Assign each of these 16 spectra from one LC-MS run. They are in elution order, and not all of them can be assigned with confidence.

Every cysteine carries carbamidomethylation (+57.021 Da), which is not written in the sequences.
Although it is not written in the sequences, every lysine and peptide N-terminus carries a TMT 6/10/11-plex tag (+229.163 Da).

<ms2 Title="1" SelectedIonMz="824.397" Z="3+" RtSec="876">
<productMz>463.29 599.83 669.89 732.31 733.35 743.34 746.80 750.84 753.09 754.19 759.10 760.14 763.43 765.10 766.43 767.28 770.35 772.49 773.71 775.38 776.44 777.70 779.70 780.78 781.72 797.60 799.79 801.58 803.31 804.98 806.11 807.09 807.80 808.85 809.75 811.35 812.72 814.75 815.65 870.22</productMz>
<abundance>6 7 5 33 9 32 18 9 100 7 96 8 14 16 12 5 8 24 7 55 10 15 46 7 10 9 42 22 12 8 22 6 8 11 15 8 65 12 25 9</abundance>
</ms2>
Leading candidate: SPHRS[Phospho]PVQSAESS[Phospho]PTASK
Estimated confidence: very low, 25%
Runners-up: SPHRS[Phospho]PVQSAES[Phospho]SPTASK - very low, 15%; S[Phospho]PHRSPVQSAESS[Phospho]PTASK - very low, 15%; S[Phospho]PHRSPVQSAES[Phospho]SPTASK - very low, 15%
Positional isomers that this scan does not fully resolve.
Annotated peaks (first sequence):
* 463.29 = y2
* 599.83 = b8^2
* 669.89 = b10-18^2
* 732.31 = y5
* 733.35 = y5+i
* 743.34 = b11^2
* 750.84 = y12^2
* 799.79 = y13^2
* 801.58 = y6-98
* 870.22 = b14-98^2 or b13^2

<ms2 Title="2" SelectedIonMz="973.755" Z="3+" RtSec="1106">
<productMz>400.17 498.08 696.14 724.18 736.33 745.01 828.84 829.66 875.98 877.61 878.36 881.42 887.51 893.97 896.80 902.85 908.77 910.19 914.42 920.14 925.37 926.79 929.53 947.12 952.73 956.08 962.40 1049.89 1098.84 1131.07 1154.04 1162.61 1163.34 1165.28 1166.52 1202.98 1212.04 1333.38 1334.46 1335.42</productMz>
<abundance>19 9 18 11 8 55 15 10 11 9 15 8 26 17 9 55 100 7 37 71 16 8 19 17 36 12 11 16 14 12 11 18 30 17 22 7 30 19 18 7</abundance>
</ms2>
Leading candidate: TS[Phospho]PEPQRENAS[Phospho]PAPGTTAEEAM[Oxidation]SR
Estimated confidence: fairly high, 85%
Annotated peaks:
* 400.17 = b2-98
* 498.08 = b2
* 724.18 = b4
* 745.01 = b11-98^2
* 828.84 = b13-98^2
* 877.61 = b14-98^2
* 878.36 = b13^2
* 910.19 = y8
* 926.79 = b14^2
* 1049.89 = y19^2 or y20-98^2
* 1098.84 = y20^2
* 1154.04 = y21-18^2
* 1162.61 = y22-98^2
* 1163.34 = y21^2
* 1165.28 = y11

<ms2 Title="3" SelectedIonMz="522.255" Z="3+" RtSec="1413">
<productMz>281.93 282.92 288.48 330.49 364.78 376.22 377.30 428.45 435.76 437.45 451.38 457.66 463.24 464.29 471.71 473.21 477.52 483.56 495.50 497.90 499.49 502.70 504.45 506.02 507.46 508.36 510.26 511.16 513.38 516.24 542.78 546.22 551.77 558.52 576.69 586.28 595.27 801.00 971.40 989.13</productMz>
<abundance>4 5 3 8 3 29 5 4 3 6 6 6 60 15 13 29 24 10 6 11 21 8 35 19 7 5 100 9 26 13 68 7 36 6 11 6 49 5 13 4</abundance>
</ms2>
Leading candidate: SDS[Phospho]DSSTLSK
Estimated confidence: low, 40%
Runners-up: SDSDS[Phospho]STLSK - very low, 25%; S[Phospho]DSDSSTLSK - very low, 25%; SDSDSS[Phospho]TLSK - very low, 5%
Positional isomers that this scan does not fully resolve.
Annotated peaks (first sequence):
* 376.22 = y1
* 377.30 = y1+i
* 435.76 = b6-18^2
* 463.24 = y2
* 464.29 = y2+i
* 483.56 = y7^2
* 502.70 = b8-98^2
* 516.24 = prec-18^3
* 542.78 = b8-18^2
* 546.22 = b9-98^2
* 551.77 = b8^2
* 586.28 = b9-18^2
* 595.27 = b9^2
* 971.40 = b7-18
* 989.13 = b7

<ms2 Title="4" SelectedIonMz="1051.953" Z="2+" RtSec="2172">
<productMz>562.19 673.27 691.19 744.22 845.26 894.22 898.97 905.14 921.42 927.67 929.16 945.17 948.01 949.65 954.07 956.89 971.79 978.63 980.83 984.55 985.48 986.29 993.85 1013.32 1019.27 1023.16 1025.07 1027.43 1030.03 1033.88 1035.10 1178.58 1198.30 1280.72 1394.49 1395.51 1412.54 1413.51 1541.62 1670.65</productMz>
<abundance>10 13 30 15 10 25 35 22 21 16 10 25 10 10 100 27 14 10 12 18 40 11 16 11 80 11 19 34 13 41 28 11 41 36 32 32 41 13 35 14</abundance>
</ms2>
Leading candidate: TVENATS[Phospho]GETLEENGAGD
Estimated confidence: low, 60%
Runners-up: TVENAT[Phospho]SGETLEENGAGD - very low, 25%
Positional isomers that this scan does not fully resolve.
Annotated peaks (first sequence):
* 562.19 = y6
* 673.27 = b4
* 691.19 = y7
* 744.22 = b5
* 845.26 = b6
* 1198.30 = b9
* 1394.49 = b11-18
* 1395.51 = b11-18+i
* 1412.54 = b11
* 1413.51 = b11+i
* 1541.62 = b12
* 1670.65 = b13

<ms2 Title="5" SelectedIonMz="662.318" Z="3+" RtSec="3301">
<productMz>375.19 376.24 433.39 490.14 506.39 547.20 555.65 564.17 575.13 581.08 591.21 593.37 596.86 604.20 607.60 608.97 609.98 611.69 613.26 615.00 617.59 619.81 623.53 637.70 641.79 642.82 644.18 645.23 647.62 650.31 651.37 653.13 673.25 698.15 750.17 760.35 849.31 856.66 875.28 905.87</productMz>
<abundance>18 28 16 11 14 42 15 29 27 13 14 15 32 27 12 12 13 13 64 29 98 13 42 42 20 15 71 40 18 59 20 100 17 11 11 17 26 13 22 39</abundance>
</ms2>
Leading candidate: CQGS[Phospho]PTGLDSGTQVIR
Estimated confidence: medium, 70%
Runners-up: CQGSPT[Phospho]GLDSGTQVIR - very low, 20%
Positional isomers that this scan does not fully resolve.
Annotated peaks (first sequence):
* 490.14 = a2
* 547.20 = a3
* 555.65 = b8^2
* 564.17 = b9-98^2
* 575.13 = b3
* 607.60 = b10-98^2
* 613.26 = b9^2
* 644.18 = b4-98
* 673.25 = y6
* 760.35 = y7
* 849.31 = b14^2
* 875.28 = y8
* 905.87 = b15^2

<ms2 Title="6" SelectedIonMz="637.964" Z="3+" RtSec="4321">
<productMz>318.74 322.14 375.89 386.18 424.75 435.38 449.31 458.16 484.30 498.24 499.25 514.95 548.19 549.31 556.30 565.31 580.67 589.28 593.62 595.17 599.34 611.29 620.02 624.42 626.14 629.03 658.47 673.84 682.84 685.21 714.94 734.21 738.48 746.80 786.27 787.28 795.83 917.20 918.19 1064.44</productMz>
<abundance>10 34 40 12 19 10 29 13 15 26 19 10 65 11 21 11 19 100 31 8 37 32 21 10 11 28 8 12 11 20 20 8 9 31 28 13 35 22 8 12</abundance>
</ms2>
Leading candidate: SS[Phospho]IHNFMTHPEFR
Estimated confidence: low, 50%
Runners-up: S[Phospho]SIHNFMTHPEFR - low, 45%
Positional isomers that this scan does not fully resolve.
Annotated peaks (first sequence):
* 318.74 = b4-98^2
* 322.14 = y2
* 375.89 = b5-98^2
* 386.18 = b2-98
* 424.75 = b5^2
* 449.31 = b6-98^2
* 498.24 = b6^2
* 514.95 = b7-98^2
* 548.19 = y4
* 549.31 = y4+i
* 565.31 = b8-98^2
* 580.67 = y9-18^2
* 658.47 = y10^2
* 673.84 = b9-18^2
* 682.84 = b9^2
* 685.21 = y5
* 714.94 = y11^2
* 734.21 = b4
* 746.80 = b11-98^2
* 786.27 = y6
* 787.28 = y6+i
* 795.83 = b11^2
* 917.20 = y7
* 918.19 = y7+i
* 1064.44 = y8

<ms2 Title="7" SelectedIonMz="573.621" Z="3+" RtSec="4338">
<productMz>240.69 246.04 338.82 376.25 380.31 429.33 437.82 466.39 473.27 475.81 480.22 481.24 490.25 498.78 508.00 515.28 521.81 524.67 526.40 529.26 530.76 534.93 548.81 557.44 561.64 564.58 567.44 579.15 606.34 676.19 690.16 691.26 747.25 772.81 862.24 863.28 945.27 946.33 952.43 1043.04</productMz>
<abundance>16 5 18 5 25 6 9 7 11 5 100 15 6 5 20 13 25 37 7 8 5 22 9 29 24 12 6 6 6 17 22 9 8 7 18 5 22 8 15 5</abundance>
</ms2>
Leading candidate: LFAEGDT[Phospho]PVPHAR
Estimated confidence: high, 99%
Annotated peaks:
* 240.69 = y4^2
* 246.04 = y2
* 338.82 = y6^2
* 380.31 = y7-98^2
* 429.33 = y7^2
* 437.82 = y8-98^2
* 466.39 = y9-98^2
* 473.27 = b7-98^2
* 480.22 = y4
* 481.24 = y4+i
* 490.25 = b2
* 515.28 = y9^2
* 521.81 = b8-98^2
* 530.76 = y10-98^2
* 561.64 = b8-18^2
* 579.15 = y5
* 606.34 = y11-18^2
* 676.19 = y6
* 690.16 = b4
* 691.26 = b4+i
* 747.25 = b5
* 772.81 = b12^2
* 862.24 = b6
* 863.28 = b6+i
* 945.27 = b7-98
* 946.33 = b7-98+i

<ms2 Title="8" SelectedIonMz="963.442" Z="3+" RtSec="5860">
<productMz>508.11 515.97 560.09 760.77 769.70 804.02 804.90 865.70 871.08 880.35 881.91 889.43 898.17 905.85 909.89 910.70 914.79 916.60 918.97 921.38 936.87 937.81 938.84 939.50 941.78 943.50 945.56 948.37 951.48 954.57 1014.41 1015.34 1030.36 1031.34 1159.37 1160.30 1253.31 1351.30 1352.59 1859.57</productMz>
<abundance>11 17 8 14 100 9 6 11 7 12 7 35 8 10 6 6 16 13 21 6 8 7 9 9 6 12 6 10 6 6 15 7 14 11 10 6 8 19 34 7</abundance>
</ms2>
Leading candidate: TVS[Phospho]IS[Phospho]ESEEPPLAEPEDEPSK
Estimated confidence: very low, 25%
Runners-up: TVSIS[Phospho]ES[Phospho]EEPPLAEPEDEPSK - very low, 25%; TVS[Phospho]ISES[Phospho]EEPPLAEPEDEPSK - very low, 25%; T[Phospho]VSIS[Phospho]ESEEPPLAEPEDEPSK - very low, 5%
Positional isomers that this scan does not fully resolve.
Annotated peaks (first sequence):
* 560.09 = y3
* 760.77 = y12-17^2 or y12-18^2
* 769.70 = y12^2
* 865.70 = b13^2
* 889.43 = y14-18^2
* 898.17 = y14^2
* 941.78 = y15^2
* 1030.36 = y7
* 1031.34 = y7+i
* 1159.37 = y8
* 1160.30 = y8+i
* 1253.31 = b9-98
* 1351.30 = b9

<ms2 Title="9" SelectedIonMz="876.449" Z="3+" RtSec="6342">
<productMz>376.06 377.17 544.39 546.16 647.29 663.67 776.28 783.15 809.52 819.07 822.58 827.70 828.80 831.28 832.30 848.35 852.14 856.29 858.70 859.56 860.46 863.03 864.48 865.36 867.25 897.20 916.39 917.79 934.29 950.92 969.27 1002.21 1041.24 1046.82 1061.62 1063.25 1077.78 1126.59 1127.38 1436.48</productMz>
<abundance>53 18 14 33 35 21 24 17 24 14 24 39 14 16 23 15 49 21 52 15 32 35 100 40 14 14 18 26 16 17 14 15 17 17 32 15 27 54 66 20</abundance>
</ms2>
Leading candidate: QS[Phospho]PAGISLGSDISGNSAETGLK
Estimated confidence: low, 40%
Runners-up: QSPAGISLGSDIS[Phospho]GNSAETGLK - very low, 15%; QSPAGISLGSDISGNS[Phospho]AETGLK - very low, 15%; QSPAGIS[Phospho]LGSDISGNSAETGLK - very low, 10%
Positional isomers that this scan does not fully resolve.
Annotated peaks (first sequence):
* 376.06 = y1
* 377.17 = y1+i
* 546.16 = y3
* 647.29 = y4
* 776.28 = y5
* 783.15 = y14^2
* 916.39 = y7-18
* 917.79 = b17-18^2 or b17-17^2
* 934.29 = y7
* 1041.24 = b19^2
* 1063.25 = b8
* 1077.78 = b21-98^2
* 1126.59 = b21^2

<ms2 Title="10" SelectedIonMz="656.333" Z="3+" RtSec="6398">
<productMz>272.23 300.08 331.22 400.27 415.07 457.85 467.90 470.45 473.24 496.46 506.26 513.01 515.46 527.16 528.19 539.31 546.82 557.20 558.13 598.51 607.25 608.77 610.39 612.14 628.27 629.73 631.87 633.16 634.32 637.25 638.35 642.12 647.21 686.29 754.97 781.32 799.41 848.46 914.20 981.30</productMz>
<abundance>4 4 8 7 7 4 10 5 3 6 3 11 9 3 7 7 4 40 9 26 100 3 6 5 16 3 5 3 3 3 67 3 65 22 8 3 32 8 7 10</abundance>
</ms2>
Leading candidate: SLSDYT[Phospho]GPPQLQVPR
Estimated confidence: low, 40%
Runners-up: SLS[Phospho]DYTGPPQLQVPR - very low, 30%; SLSDY[Phospho]TGPPQLQVPR - very low, 5%; S[Phospho]LSDYTGPPQLQVPR - very low, 5%
Positional isomers that this scan does not fully resolve.
Annotated peaks (first sequence):
* 272.23 = y2
* 467.90 = y8^2
* 496.46 = y9^2
* 686.29 = b11-98^2

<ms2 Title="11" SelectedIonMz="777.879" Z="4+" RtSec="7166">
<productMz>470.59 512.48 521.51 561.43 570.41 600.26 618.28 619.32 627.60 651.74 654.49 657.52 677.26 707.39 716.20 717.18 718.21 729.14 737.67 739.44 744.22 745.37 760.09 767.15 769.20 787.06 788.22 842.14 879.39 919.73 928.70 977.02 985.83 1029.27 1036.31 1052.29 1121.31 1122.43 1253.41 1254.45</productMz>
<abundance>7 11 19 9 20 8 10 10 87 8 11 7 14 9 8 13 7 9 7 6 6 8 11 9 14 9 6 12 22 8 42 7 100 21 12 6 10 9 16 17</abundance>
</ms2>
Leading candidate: TSSIS[Phospho]GPLSPAYTGQVPYNYNQLEGR
Estimated confidence: low, 50%
Runners-up: TSS[Phospho]ISGPLSPAYTGQVPYNYNQLEGR - very low, 15%; TS[Phospho]SISGPLSPAYTGQVPYNYNQLEGR - very low, 10%; TSSISGPLS[Phospho]PAYTGQVPYNYNQLEGR - very low, 10%
Positional isomers that this scan does not fully resolve.
Annotated peaks (first sequence):
* 600.26 = b4-18
* 618.28 = b4
* 627.60 = y10^2
* 716.20 = y6
* 737.67 = b13-98^2
* 744.22 = b6-98
* 767.15 = b5-18
* 769.20 = y13^2
* 842.14 = b6
* 879.39 = y7 or b16-98^2
* 928.70 = b16^2
* 985.83 = y17^2
* 1029.27 = y18^2
* 1052.29 = b8
* 1121.31 = b9-18
* 1253.41 = y10
* 1254.45 = b21^2

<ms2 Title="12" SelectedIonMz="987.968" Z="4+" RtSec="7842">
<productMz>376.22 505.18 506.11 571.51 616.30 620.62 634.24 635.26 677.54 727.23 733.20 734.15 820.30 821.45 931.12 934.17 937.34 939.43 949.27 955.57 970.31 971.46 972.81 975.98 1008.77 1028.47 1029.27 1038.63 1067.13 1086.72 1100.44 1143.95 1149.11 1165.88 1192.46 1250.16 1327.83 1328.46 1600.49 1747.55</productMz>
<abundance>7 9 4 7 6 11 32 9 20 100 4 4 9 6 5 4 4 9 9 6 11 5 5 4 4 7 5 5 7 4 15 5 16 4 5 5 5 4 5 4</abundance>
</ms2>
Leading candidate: HACNNQGEVNVPS[Phospho]PELDCPLLSETSASVEEK
Estimated confidence: medium, 80%
Annotated peaks:
* 376.22 = y1
* 505.18 = y2
* 616.30 = y3-18
* 620.62 = b9^2
* 634.24 = y3
* 635.26 = y3+i
* 677.54 = b10^2
* 727.23 = b11^2
* 733.20 = y4
* 820.30 = y5
* 937.34 = b6-17
* 1028.47 = b16^2
* 1327.83 = b21^2

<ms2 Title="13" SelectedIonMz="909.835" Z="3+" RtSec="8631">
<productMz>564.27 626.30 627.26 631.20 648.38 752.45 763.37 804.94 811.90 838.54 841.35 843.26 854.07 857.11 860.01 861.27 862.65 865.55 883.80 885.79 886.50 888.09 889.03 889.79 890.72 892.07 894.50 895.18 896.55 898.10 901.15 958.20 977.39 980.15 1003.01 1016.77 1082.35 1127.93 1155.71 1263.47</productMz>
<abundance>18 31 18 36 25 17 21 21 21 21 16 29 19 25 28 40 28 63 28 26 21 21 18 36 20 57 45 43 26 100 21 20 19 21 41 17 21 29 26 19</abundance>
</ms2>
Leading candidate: LLGLPQGNLGAAVS[Phospho]PTSIHTDK
Estimated confidence: medium, 80%
Annotated peaks:
* 564.27 = y8^2
* 626.30 = b4
* 894.50 = b17-98^2
* 1003.01 = y17^2

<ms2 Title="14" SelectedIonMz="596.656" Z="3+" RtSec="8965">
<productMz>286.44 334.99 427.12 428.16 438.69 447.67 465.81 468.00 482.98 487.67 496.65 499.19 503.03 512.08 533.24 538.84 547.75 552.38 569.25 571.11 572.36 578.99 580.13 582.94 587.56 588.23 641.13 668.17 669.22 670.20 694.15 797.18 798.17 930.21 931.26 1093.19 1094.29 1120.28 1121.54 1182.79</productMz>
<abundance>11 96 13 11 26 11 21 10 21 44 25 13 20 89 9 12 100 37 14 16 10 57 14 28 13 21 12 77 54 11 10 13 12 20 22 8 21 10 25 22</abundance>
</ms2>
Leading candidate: ALS[Phospho]LPSLEPPGELR
Estimated confidence: fairly high, 85%
Annotated peaks:
* 334.99 = y6^2
* 499.19 = y9^2
* 512.08 = b8-98^2
* 538.84 = y10-18^2
* 547.75 = y10^2
* 571.11 = y5
* 668.17 = y6
* 694.15 = b4
* 797.18 = y7
* 1094.29 = y10
* 1120.28 = b8

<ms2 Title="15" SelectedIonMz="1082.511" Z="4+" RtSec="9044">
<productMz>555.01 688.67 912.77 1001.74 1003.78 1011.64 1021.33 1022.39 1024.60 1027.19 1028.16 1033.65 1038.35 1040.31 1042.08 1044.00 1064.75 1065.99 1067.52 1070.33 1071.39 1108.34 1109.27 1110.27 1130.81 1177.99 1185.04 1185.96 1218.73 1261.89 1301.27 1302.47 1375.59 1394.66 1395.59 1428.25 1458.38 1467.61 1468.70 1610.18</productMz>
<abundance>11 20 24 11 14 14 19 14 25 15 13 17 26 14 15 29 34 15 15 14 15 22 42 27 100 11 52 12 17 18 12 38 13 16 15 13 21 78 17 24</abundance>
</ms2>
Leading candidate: QSSASGYQAPSTPSFPVSPAYYPGLSSPATSPS[Phospho]PDSAAFR
Estimated confidence: very low, 30%
Runners-up: QSSASGYQAPSTPSFPVSPAYYPGLSSPATSPSPDS[Phospho]AAFR - very low, 20%; QSSASGYQAPSTPSFPVSPAYYPGLSSPATS[Phospho]PSPDSAAFR - very low, 5%
Positional isomers that this scan does not fully resolve.
Annotated peaks (first sequence):
* 912.77 = y18^2
* 1021.33 = b8-17
* 1022.39 = b8-17+i
* 1027.19 = y9
* 1038.35 = b8
* 1109.27 = b9
* 1110.27 = b9+i
* 1375.59 = y26^2
* 1394.66 = b12
* 1395.59 = b12+i
* 1467.61 = y28^2
* 1610.18 = y31^2

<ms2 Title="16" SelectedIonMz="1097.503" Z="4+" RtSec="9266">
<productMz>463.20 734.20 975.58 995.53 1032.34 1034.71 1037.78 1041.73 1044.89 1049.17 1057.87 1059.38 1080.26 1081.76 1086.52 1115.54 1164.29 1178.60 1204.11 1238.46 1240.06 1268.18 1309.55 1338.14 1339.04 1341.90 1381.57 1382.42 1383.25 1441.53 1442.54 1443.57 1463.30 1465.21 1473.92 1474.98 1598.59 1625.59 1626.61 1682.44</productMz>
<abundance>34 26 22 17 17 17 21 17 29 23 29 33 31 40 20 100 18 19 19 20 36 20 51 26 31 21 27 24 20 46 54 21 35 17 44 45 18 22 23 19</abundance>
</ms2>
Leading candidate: LPQSGSQSSM[Oxidation]IPS[Phospho]PPEDDEEEDNDEPLLSGFGDVSK
Estimated confidence: very low, 20%
Runners-up: LPQSGS[Phospho]QSSM[Oxidation]IPSPPEDDEEEDNDEPLLSGFGDVSK - very low, 10%; LPQSGSQSS[Phospho]M[Oxidation]IPSPPEDDEEEDNDEPLLSGFGDVSK - very low, 10%; LPQS[Phospho]GSQSSM[Oxidation]IPSPPEDDEEEDNDEPLLSGFGDVSK - very low, 10%
Positional isomers that this scan does not fully resolve.
Annotated peaks (first sequence):
* 463.20 = y2
* 734.20 = y5
* 1032.34 = b17^2
* 1381.57 = y23^2
* 1441.53 = b12-17
* 1465.21 = y24^2
* 1625.59 = b13
* 1626.61 = b13+i

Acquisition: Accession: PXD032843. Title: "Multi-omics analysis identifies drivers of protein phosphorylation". Species of origin: Mus musculus. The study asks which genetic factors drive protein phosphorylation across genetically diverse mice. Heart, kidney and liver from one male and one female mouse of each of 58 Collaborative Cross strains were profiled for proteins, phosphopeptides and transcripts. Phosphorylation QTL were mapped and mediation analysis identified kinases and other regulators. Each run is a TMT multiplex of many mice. Conditions of this sample: strain: Collaborative Cross strains (mixed in multiplex); material: liver; treatment: fasted 6 hours; extract: Fe-NTA phosphopeptide enrichment; multiplexed samples: male and female mice of 58 Collaborative Cross strains plus pooled reference. The peptides result from digestion with trypsin. How were the ions fragmented? By CID. Low-resolution MS/MS; allow 0.5 m/z on fragment masses.